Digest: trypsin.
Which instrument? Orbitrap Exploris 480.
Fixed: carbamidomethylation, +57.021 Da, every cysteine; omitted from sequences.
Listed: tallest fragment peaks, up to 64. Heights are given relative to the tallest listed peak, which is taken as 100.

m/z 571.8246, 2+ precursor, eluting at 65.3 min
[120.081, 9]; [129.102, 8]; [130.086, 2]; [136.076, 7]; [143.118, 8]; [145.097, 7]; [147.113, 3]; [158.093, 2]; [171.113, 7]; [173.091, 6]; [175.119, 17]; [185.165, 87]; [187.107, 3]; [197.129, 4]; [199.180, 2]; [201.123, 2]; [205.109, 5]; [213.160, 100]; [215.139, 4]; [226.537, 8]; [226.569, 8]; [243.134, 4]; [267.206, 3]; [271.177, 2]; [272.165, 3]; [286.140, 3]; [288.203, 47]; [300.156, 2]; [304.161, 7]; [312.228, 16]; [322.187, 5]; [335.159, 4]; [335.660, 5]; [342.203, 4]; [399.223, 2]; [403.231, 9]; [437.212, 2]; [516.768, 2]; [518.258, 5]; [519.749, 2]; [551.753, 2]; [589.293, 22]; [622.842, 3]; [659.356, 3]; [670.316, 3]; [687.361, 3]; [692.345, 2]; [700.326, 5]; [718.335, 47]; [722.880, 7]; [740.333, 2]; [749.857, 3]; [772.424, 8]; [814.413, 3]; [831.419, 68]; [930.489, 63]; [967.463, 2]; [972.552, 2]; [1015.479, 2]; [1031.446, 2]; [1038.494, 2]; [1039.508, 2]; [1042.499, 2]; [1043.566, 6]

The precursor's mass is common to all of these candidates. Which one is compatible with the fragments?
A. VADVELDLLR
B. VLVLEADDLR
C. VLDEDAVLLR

Answer: B

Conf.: 0.99
Peak assignments: y1 (175.119), y2 (288.203), y3 (403.231), y4 (518.258), y5 (589.293), y6 (718.335), y7 (831.419), y8 (930.489), y9 (1043.566), b2 (213.160), b3 (312.228), y1-NH3 (158.093), y2-NH3 (271.177), y6-H2O (700.326), a2 (185.165), internal LE-CO (215.139), internal LE (243.134), internal VLE (342.203)